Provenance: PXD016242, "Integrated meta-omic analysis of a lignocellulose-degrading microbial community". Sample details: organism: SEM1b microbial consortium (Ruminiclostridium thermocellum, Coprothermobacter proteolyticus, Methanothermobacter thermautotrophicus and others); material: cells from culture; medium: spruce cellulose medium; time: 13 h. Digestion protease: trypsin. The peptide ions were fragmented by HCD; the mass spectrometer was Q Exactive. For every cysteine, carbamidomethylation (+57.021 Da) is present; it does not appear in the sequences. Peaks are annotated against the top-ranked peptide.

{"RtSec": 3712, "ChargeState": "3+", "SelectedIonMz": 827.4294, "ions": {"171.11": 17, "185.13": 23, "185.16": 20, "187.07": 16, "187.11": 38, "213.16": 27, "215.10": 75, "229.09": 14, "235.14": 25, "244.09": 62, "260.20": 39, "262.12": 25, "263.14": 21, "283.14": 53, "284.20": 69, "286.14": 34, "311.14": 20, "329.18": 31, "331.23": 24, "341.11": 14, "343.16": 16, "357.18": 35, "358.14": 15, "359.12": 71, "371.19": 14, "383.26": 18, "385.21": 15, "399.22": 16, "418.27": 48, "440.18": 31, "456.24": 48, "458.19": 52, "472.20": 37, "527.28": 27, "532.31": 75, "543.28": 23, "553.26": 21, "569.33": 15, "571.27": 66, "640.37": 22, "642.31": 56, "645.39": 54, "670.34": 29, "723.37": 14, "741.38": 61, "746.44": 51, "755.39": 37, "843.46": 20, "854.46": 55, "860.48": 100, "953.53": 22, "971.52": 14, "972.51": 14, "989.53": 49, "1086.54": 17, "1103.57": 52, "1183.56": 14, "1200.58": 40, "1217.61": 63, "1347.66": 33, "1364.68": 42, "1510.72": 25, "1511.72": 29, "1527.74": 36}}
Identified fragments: 260.20 is y2 +LK; 331.23 is y3 +A; 418.27 is y4 +S; 532.31 is y5 +N; 645.39 is y6 +L; 746.44 is y7 +T; 860.48 is y8 +N; 989.53 is y9 +E; 1103.57 is y10 +N; 1217.61 is y11 +N; 1364.68 is y12 +F; 1527.74 is y13 +Y; 215.10 is b2 +VD; 286.14 is b3 +A; 343.16 is b4 +G; 458.19 is b5 +D; 571.27 is b6 +I; 670.34 is b7 +V; 741.38 is b8 +A; 854.46 is b9 +L; 953.53 is b10 +V; 843.46 is y8-NH3; 971.52 is y9-H2O; 1086.54 is y10-NH3; 543.28 is y10-H2O 2+; 1200.58 is y11-NH3; 1347.66 is y12-NH3; 1510.72 is y13-NH3; 440.18 is b5-H2O; 553.26 is b6-H2O; 723.37 is b8-H2O; 187.11 is a2; 171.11 is internal VA; 185.13 is internal AL; 185.16 is internal IV-CO; 187.07 is internal DA; 213.16 is internal IV; 229.09 is internal NN; 235.14 is internal VY-CO; 244.09 is internal NE; 262.12 is internal FN; 263.14 is internal VY; 283.14 is internal YF-CO; 284.20 is internal IVA; 311.14 is internal YF; 329.18 is internal NTL; 357.18 is internal AGDI; 358.14 is internal NNE; 359.12 is internal DAGD; 383.26 is internal VALV; 385.21 is internal GDIV; 399.22 is internal DIVA; 1511.72 is y13-NH3 M+1
Best match: VDAGDIVALVYFNNENTLNSALK - confident, 99%
Elemental formula: C110H174N28O37; Calculated mass: 2479.2595 Da; Share of listed intensity explained: 87%; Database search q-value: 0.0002